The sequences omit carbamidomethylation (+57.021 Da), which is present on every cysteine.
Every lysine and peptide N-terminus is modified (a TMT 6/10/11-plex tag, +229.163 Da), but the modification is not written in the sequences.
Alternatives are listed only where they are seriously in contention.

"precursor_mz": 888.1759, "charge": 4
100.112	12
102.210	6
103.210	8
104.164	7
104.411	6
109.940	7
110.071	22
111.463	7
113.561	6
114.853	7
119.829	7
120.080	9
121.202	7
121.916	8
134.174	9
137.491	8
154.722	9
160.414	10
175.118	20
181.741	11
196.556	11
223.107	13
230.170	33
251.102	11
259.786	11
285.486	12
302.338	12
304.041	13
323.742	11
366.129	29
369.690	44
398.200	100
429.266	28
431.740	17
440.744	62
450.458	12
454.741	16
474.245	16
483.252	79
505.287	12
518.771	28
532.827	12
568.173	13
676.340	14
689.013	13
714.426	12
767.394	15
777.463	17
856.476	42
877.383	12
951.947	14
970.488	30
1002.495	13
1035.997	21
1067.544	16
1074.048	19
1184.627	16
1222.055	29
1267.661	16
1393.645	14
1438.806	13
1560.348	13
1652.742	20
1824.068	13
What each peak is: immonium H = 110.071 | immonium F = 120.080 | y1 = 175.118 | tag ion = 230.170 | b5^2+ = 369.690 | b6^2+ = 398.200 | b2 = 429.266 | b7^2+ = 454.741 | b8-18^2+ = 474.245 | b8^2+ = 483.252 | b9^2+ = 518.771 | y7 = 714.426 | y17^2+ = 951.947 | y19^2+ = 1035.997 | y23^2+ = 1222.055 | y13 = 1393.645 | y15 = 1652.742
Putative IDs:
1) AQHGDGLGAAGGEEPAHICVECGEGFVQGAALR, good
Formula: C146[13C]4H234N45[15N]O50S2
Theoretical neutral mass: 3548.6728 Da
Explained intensity: 44%
Bonds covered: 13 of 32
Stretches of unproven order: A1-Q2, H3-D5, G11-E14, P15-A16, H17-I18, C19-V20, E21-F26, V27-L32

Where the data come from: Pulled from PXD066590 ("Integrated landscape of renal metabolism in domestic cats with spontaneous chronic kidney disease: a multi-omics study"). Organism(s): Felis catus. Protein cleavage by trypsin. Data were collected on Orbitrap Fusion Lumos.